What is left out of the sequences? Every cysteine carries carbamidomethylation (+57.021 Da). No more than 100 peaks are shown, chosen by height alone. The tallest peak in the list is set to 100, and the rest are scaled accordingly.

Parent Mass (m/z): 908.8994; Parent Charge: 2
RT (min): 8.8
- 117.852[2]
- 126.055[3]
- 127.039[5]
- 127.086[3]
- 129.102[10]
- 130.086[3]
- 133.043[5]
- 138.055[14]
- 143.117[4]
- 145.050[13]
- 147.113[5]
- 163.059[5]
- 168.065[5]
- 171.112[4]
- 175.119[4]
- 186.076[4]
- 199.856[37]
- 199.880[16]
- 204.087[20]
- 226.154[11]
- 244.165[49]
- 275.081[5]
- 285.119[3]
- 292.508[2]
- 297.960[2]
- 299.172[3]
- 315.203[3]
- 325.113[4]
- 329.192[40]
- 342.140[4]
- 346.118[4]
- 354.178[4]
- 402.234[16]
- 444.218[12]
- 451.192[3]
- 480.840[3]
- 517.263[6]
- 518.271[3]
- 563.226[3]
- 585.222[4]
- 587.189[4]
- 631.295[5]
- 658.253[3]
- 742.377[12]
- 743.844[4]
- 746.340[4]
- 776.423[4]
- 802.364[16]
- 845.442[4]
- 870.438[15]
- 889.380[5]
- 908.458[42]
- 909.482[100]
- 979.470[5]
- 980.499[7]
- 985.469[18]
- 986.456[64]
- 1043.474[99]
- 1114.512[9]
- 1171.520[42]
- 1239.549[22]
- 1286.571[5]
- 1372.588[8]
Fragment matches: 1043.474 [y(11)], 986.456 [y(10)], 244.165 [y(2)], 1171.520 [y(13)], 802.364 [y(8)], 402.234 [y(4)], 226.154 [y(2)-H2O], 129.102 [y(1)-H2O], 1114.512 [y(12)], 517.263 [y(5)], 147.113 [y(1)], 275.081 [GGC internal], 133.043 [imm(C(cam))], 631.295 [y(6)], 346.118 [AGGC internal], 585.222 [PSGNND internal], 143.117 [a(2)], 171.112 [b(2)], 315.203 [y(3)], 130.086 [y(1)-NH3], 518.271 [y(5) iso1]
Call: VAGGCSNGAGPSGNNDSAPK, 0.99
Modified residues: only the fixed ones; Elemental formula: C70H113N25O30S; Calculated monoisotopic mass: 1815.7806 Da; Mass error: +2.0 ppm; Backbone bonds with an ion: 12 of 19; From protein: Protein HGV2 (LOC408464, A0A7M7IQI1); Organism: Apis mellifera; Observed mass: 1815.784 Da; Residues the ladder does not order: V1-A2, G3-N7, P11-S12, G13-N14

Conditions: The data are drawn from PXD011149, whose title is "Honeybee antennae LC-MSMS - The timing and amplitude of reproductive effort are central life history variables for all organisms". Material from Apis mellifera was analysed. The digestion used trypsin. Instrument of acquisition: Q Exactive.